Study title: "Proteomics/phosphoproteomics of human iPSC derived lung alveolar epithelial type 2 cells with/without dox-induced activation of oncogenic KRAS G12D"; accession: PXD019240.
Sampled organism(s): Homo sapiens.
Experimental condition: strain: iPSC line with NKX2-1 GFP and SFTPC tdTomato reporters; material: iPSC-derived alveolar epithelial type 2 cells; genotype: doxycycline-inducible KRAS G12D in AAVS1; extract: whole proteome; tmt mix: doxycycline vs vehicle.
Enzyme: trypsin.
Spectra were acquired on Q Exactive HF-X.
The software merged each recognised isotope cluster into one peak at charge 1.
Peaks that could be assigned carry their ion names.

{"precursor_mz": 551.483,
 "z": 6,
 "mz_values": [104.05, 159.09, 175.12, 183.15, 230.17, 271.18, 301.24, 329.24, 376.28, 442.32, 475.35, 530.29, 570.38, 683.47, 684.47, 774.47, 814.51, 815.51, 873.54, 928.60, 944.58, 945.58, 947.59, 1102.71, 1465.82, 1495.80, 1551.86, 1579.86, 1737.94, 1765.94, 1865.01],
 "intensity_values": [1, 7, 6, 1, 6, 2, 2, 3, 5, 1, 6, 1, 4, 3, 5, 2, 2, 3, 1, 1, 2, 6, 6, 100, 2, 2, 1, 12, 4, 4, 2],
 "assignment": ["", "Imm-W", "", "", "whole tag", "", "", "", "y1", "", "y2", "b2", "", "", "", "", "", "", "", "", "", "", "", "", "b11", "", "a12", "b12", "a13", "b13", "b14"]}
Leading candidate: [TMT6plex]-YHIEVNRVPAGNWVLIEGVDQPIVK[TMT6plex]
Conf.: 90%
Other contenders: none
Mods: a TMT 6/10/11-plex tag on the N-terminus and a TMT 6/10/11-plex tag on K25 | Monoisotopic mass: 3302.8545 Da | Intensity explained: 25% | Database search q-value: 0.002 | Source protein: 116 kDa U5 small nuclear ribonucleoprotein component (EFTUD2, Q15029) | Order taken from the database: Y1-H2, I3-G11, L15-I23